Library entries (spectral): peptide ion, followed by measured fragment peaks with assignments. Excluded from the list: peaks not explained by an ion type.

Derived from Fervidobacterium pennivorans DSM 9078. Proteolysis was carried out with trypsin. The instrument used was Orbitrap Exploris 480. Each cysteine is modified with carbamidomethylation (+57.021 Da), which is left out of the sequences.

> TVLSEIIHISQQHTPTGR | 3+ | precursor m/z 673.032
173.128 999 a2+
175.119 166 y1+
201.123 710 b2+
300.156 234 internal TPT
330.168 108 internal LSE
430.241 208 y4+
531.284 134 y5+
631.326 216 y11++
687.859 107 y12++
852.454 293 y15++
908.985 153 y16++
909.493 291 y16++ 13C
1011.507 290 y9+
1124.586 200 y10+
1261.635 110 y11+
ID confidence: confident

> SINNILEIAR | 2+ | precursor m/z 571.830
158.092 25 y1-NH3+
173.128 999 a2+
175.119 173 y1+
185.128 27 internal IA
200.139 34 internal IN-CO
201.099 42 internal NN-CO
201.123 239 b2+
215.138 47 internal LE-CO
228.133 46 internal IN
229.093 228 internal NN
229.128 31 y2-NH3+
243.133 44 internal LE
246.156 81 y2+
297.156 37 b3-H2O+
315.166 65 b3+
342.176 76 internal INN
359.239 125 y3+
412.181 55 b4-NH3+
429.208 64 b4+
470.267 36 y4-H2O+
488.283 241 y4+
525.261 49 b5-NH3+
542.297 52 b5+
601.366 769 y5+
714.449 207 y6+
811.465 37 y7-NH3+
828.493 210 y7+
925.513 144 y8-NH3+
942.536 614 y8+
ID confidence: confident